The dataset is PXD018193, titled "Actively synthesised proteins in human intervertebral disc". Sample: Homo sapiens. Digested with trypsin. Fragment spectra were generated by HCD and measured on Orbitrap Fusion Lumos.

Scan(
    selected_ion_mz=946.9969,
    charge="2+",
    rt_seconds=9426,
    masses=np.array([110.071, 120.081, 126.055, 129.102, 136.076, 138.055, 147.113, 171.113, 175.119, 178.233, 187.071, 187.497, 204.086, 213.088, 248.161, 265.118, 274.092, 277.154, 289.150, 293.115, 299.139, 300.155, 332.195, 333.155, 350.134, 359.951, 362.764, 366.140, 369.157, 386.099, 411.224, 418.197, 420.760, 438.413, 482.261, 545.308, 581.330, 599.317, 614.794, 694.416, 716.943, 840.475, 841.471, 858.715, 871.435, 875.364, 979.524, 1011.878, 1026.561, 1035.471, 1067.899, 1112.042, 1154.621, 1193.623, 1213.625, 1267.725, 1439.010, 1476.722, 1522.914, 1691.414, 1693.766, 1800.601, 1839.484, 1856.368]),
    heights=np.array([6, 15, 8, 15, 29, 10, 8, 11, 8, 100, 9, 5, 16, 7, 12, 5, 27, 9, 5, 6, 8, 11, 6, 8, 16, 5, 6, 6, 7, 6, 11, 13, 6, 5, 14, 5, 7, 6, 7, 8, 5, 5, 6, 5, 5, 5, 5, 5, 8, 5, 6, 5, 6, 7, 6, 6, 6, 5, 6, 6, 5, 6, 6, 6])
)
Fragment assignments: y1 = 147.113 | y2 = 248.161 | y3 = 411.224 | y4 = 482.261 | y5 = 581.330 | y6 = 694.416 | y9 = 1026.561 | y10 = 1154.621 | b2 = 171.113 | b3 = 300.155 | y1-H2O = 129.102 | b9-NH3 = 1035.471 | int AFL = 332.195 | int NAF = 333.155 | int GEY = 350.134 | imm F = 120.081 | imm Y = 136.076
Sequence: LGEYYLQNAFLVAYTK (near certain, 99%)
Modified residues: none
Precursor error: +3.8 ppm
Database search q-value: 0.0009
Protein match: Alpha-fetoprotein (AFP, P02771)
Species: Homo sapiens
Order taken from the database: L1-G2, Y4-L6, N8-F10